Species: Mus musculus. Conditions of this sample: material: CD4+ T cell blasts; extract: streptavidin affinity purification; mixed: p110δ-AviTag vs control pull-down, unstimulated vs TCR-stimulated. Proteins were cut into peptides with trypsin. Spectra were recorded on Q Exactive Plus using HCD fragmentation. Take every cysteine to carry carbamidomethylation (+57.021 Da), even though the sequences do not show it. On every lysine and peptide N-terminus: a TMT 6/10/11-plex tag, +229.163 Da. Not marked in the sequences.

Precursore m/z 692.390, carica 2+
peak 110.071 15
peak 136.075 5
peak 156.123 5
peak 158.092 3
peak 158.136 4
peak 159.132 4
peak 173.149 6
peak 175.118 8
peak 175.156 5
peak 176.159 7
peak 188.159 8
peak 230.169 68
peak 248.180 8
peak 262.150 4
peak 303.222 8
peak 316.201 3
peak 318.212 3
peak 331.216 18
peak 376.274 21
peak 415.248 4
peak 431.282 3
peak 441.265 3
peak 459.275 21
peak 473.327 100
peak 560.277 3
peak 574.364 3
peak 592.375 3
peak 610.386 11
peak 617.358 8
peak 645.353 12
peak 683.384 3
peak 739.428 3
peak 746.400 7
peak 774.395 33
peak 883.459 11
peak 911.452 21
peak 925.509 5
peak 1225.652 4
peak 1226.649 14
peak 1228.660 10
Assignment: TQWEHPK - 0.99
PTMs: only the fixed ones | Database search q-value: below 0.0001 | Source protein: WW domain-containing oxidoreductase (Wwox, Q91WL8) | Neutral mass: 1382.765 Da | Order taken from the database: none
Ions assigned: y2 = 473.33, cleaved tag = 230.17, b4 = 774.40, b2 = 459.28, y1 = 376.27, b5 = 911.45, b1 = 331.22, H immonium = 110.07, b3 = 645.35, y3 = 610.39, a5 = 883.46, a3 = 617.36, a1 = 303.22, a4 = 746.40, y5 = 925.51, precursor-H2O^2+ = 683.38, y4 = 739.43, a2 = 431.28, y3-H2O = 592.38, b2-H2O = 441.27